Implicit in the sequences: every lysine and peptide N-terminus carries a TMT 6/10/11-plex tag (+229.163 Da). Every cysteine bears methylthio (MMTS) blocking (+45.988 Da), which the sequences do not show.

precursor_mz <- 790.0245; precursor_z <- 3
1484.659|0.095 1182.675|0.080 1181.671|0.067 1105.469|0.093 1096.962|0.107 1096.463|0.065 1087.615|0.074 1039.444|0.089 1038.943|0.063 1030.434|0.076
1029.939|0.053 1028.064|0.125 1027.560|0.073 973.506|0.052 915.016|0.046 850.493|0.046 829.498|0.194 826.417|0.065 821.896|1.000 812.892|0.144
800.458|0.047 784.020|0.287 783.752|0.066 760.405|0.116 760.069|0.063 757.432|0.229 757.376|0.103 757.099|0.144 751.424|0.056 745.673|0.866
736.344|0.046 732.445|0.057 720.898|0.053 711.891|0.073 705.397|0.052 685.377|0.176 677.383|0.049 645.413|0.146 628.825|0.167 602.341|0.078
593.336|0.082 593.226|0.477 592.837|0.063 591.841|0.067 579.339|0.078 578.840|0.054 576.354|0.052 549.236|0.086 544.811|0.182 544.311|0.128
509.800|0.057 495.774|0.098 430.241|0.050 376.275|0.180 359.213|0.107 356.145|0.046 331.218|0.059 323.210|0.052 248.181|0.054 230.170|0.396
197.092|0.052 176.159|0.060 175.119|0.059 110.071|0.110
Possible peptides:
* ECW[Dioxidation]EQEHEEREAEK, 0.90
Elemental formula: C92[13C]8H152N24[15N]2O36S2; Theoretical neutral mass: 2367.0513 Da; Precursor mass error: +0.2 ppm; Explained intensity: 35%; Backbone bonds with an ion: 8 of 13; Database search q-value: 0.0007; Order not fixed by the main ion series: C2-W3, Q5-E6, H7-E8, E9-R10, A12-E13
Peak assignments: {"immonium H": 110.071, "whole tag": 230.170, "a1": 331.218, "b1": 359.213, "y1": 376.275, "y6^2": 495.774, "y3": 576.354, "y8^2": 628.825, "y4": 705.397, "y10^2": 757.376, "p-18^3": 784.020, "y11-18^2": 812.892, "y11^2": 821.896, "y6-17": 973.506}

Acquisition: Material from Mus musculus was analysed. Proteins were proteolysed with trypsin. Instrument | Orbitrap Fusion Lumos.